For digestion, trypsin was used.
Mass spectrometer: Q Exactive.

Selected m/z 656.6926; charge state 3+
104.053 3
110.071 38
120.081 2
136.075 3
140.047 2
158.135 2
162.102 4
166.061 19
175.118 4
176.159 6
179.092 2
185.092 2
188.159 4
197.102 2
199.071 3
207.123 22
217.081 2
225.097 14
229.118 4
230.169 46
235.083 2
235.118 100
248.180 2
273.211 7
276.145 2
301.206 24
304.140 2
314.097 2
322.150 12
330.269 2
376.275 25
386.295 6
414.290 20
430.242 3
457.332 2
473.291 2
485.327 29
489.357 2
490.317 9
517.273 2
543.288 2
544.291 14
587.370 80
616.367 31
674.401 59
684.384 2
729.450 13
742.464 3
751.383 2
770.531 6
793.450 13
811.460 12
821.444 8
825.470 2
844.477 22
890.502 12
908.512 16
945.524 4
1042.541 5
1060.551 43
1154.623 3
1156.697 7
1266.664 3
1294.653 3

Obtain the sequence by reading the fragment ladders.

With a charge of 3+, the precursor at m/z 656.6926 amounts to 1967.056 Da as a neutral molecule.

y series | from C-terminus | start H2O + H+ (19.018):
y1 376.275: +357.257 = K(+229.16)
y2 490.317: +114.042 = N
y3 587.370: +97.053 = P
y4 674.401: +87.031 = S
y5 811.460: +137.059 = H
y6 908.512: +97.052 = P
Whole peptide (MH+) minus the last y ion: 1059.55 = residues left unassigned

We read the b series from the N-terminus, starting from a proton (1.007):
b1 301.206: +300.199 = A with the terminal +229.16
b2 414.290: +113.084 = L/I
b3 485.327: +71.037 = A
b4 616.367: +131.040 = M
b5 729.450: +113.083 = L/I
b6 844.477: +115.027 = D
b7 945.524: +101.047 = T
b8 1060.551: +115.027 = D
b10 1294.653: +234.102 = maybe A + Y, or F + S, or H + P; order not shown

The spectrum is assigned to [TMT6plex]-AIAMLDTDPHSPNK[TMT6plex], calculated mass 1967.055 Da. The steps do not tell L from I, so the letters chosen there are not shown by the ladders.

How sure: almost certain, 99%
Peak annotations:
| m/z | ion |
|---|---|
| 376.275 | y(1) |
| 490.317 | y(2) |
| 587.370 | y(3) |
| 674.401 | y(4) |
| 811.460 | y(5) |
| 908.512 | y(6) |
| 301.206 | b(1) |
| 414.290 | b(2) |
| 485.327 | b(3) |
| 616.367 | b(4) |
| 729.450 | b(5) |
| 844.477 | b(6) |
| 945.524 | b(7) |
| 1060.551 | b(8) |
| 1294.653 | b(10) |
| 473.291 | y(2)-17 |
| 793.450 | y(5)-18 |
| 890.502 | y(6)-18 |
| 1042.541 | b(8)-18 |
| 273.211 | a(1) |
| 386.295 | a(2) |
| 457.332 | a(3) |
| 1266.664 | a(10) |
| 185.092 | int(SP) |
| 197.102 | int(HS-28) |
| 199.071 | int(DT-18) |
| 207.123 | int(PH-28) |
| 217.081 | int(DT) |
| 225.097 | int(HS) |
| 229.118 | int(LD) |
| 235.118 | int(PH) |
| 304.140 | int(PHS-18) |
| 322.150 | int(PHS) |
| 104.053 | imm(M) |
| 110.071 | imm(H) |
| 230.169 | intact tag |